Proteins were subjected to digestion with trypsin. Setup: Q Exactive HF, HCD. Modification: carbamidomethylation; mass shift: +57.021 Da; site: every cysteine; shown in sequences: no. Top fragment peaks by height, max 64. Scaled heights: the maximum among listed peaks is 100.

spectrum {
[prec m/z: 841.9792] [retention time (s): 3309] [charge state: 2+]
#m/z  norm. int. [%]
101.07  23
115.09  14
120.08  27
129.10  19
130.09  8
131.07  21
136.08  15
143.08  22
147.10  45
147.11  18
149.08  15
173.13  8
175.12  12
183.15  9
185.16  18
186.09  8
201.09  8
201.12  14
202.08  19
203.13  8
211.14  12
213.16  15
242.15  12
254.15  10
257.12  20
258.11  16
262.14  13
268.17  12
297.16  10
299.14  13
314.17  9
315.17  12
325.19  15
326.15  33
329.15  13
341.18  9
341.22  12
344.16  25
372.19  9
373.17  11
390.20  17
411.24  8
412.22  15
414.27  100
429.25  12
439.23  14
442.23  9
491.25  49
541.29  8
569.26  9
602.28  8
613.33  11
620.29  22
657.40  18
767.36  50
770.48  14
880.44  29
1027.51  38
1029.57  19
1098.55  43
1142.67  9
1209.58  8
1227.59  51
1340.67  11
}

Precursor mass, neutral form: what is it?
A neutral mass of 1681.944 Da follows from (m/z − 1.00728) × 2.

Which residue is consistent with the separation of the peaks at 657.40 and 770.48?
Between the peaks lies a gap of 113.08, matching leucine or isoleucine (L/I), for which the residue mass is 113.08.

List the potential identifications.
* VLQEALCVISGVPGLK | very strong, 99%

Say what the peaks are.
| m/z | ion |
|---|---|
| 414.27 | y4 |
| 101.07 | imm(Q) |
| 1029.57 | y10 |
| 129.10 | y1-H2O |
| 185.16 | a2 |
| 147.11 | y1 |
| 657.40 | y7 |
| 213.16 | b2 |
| 770.48 | y8 |
| 329.15 | internal QEA |
| 341.22 | b3 |
| 268.17 | internal PGL |
| 254.15 | internal GVP |
| 1142.67 | y11 |
| 314.17 | internal EAL |
| 341.18 | internal SGVP |
| 442.23 | internal LQEA |
| 130.09 | y1-NH3 |
| 541.29 | b5 |

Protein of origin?
Stalled ribosome sensor GCN1 (GCN1, Q92616), residues 642 to 657.

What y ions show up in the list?
y1, y4, y7, y8, y10 and y11.

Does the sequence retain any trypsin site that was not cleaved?
No.

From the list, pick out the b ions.
b2, b3 and b5.